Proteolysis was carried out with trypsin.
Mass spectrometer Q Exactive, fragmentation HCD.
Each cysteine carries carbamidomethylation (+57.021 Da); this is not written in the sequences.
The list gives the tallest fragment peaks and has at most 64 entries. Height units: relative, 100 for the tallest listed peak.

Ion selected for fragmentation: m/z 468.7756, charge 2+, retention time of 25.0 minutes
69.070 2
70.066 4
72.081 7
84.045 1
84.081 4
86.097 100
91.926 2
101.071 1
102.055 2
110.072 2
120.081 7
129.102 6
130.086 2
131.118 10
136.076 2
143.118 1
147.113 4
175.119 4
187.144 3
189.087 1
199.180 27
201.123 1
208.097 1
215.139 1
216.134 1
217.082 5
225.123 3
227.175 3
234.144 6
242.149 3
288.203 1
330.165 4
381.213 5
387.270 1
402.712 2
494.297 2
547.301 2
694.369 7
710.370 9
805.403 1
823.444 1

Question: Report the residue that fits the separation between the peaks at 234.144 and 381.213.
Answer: The observed gap, 147.069, agrees with the residue mass of phenylalanine (F), 147.068.

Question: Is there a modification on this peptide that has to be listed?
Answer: None to report.

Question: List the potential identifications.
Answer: SIELLFSK (prob. 99%)

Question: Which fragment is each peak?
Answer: 86.10 (immonium L/I), 199.18 (internal LL-CO), 120.08 (immonium F), 129.10 (y1-H2O), 234.14 (y2), 381.21 (y3), 84.08 (immonium K-NH3), 330.17 (b3), 147.11 (y1), 227.18 (internal LL), 130.09 (y1-NH3), 494.30 (y4), 102.06 (immonium E), 84.05 (immonium E-H2O), 216.13 (y2-H2O), 201.12 (b2)

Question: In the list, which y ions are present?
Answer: y1, y2, y3 and y4.